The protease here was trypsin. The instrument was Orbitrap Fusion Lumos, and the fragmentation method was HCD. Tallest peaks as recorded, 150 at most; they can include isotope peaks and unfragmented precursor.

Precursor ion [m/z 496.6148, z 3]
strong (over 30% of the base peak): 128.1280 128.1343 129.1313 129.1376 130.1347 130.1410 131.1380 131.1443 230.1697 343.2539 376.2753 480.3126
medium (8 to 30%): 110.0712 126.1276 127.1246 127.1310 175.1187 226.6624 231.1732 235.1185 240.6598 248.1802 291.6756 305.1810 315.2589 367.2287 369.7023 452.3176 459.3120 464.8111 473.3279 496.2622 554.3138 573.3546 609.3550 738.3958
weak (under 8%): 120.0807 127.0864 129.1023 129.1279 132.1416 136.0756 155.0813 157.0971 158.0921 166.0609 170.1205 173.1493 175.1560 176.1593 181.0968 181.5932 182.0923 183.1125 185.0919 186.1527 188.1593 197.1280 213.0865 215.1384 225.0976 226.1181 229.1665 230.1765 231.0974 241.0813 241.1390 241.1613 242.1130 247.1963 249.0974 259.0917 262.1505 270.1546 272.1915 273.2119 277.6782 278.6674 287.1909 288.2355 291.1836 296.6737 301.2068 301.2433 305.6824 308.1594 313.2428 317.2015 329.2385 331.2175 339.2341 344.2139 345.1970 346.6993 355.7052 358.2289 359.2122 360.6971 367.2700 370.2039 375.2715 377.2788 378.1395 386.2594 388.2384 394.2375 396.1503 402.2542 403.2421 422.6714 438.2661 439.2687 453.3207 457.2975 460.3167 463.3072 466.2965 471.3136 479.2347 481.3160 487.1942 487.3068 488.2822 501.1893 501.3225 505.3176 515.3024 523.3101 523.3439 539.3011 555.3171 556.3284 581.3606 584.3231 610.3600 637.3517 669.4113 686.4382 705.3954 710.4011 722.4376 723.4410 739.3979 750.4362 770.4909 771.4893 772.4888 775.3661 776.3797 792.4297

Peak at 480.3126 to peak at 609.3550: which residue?
Observed difference: 129.0424. Matching residue: glutamate (E). Residue mass: 129.0426.

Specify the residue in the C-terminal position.
Lysine (K)

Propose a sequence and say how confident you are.
(tmt)-LHEEINM(ox)K(tmt)
Chance of being right: 99%
Could also be: none close

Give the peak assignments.
whole tag 230.17
y1 376.28
reporter ion 130.14
b2 480.31
reporter ion 129.13
reporter ion 130.13
reporter ion 131.14
reporter ion 131.14
reporter ion 129.14
reporter ion 128.13
b1 343.25
reporter ion 128.13
reporter ion 126.13
reporter ion 127.13
b3 2+ 305.18
b4 2+ 369.70
y3-CH4SO 573.35
immonium H 110.07
reporter ion 127.12
b2 2+ 240.66
y2-CH4SO 459.31
b3 609.36
b4 738.40
a1 315.26
a2 452.32
whole tag M+1 231.17
b4 2+ M+1 370.20
b2 M+1 481.32
y1 M+1 377.28
a4 710.40
a3 581.36
b3 2+ M+1 305.68
b3 M+1 610.36
y4-CH4SO 686.44
b4 M+1 739.40
y3 637.35
y2 523.31
b4-H2O 2+ 360.70
internal HEE 396.15
internal HEE-H2O 378.14
y2-CH4SO M+1 460.32
y4 750.44
reporter ion M+1 132.14
a2 M+1 453.32
reporter ion 129.13
b2 2+ M+1 241.16

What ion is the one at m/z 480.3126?
That's b2 at m/z 480.3126, in other words the first 2 residues (LH), charge 1+.

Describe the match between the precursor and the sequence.
m/z calculated: 496.6146. Resulting error: +0.4 ppm.

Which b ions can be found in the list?
b1, b2, b3 and b4.

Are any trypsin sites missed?
There are none.